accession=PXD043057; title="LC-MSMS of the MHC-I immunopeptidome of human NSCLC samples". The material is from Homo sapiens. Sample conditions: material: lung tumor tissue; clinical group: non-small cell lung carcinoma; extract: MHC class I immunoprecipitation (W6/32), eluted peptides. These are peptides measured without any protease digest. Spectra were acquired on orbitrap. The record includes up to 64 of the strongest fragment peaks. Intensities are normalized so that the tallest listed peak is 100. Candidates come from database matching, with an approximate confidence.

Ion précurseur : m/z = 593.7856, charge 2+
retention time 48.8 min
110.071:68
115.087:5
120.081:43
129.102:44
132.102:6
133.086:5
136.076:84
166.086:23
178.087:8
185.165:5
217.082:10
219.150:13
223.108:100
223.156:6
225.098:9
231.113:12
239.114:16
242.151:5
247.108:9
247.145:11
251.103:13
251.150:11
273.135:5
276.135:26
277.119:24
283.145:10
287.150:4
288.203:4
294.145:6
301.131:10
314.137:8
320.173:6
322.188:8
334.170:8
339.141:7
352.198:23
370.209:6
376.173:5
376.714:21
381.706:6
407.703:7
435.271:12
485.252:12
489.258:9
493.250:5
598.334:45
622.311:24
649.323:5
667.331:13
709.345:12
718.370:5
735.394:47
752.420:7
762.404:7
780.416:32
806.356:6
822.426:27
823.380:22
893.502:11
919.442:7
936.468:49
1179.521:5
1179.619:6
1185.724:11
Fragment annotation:
m/z 110.071: immonium H
m/z 120.081: immonium F
m/z 132.102: y(1)
m/z 136.076: immonium Y
m/z 223.108: a(2)
m/z 225.098: internal SH
m/z 251.103: b(2)
m/z 273.135: internal HY-CO
m/z 288.203: y(2)
m/z 301.131: internal HY
m/z 339.141: internal NSH
m/z 435.271: y(3)
m/z 598.334: y(4)
m/z 718.370: y(5)-NH3
m/z 735.394: y(5)
m/z 822.426: y(6)
m/z 919.442: y(7)-NH3
m/z 936.468: y(7)
Shortlist:
1) SYNSHYFRI, probability 99%
PTMs: none
Formula: C55H75N15O15
Calculated monoisotopic mass: 1185.5567 Da
Precursor error: -0.1 ppm
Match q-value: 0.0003
Protein match: Toll-like receptor 8 (TLR8, Q9NR97)
Organism: Homo sapiens
Stretches of unproven order: S1-Y2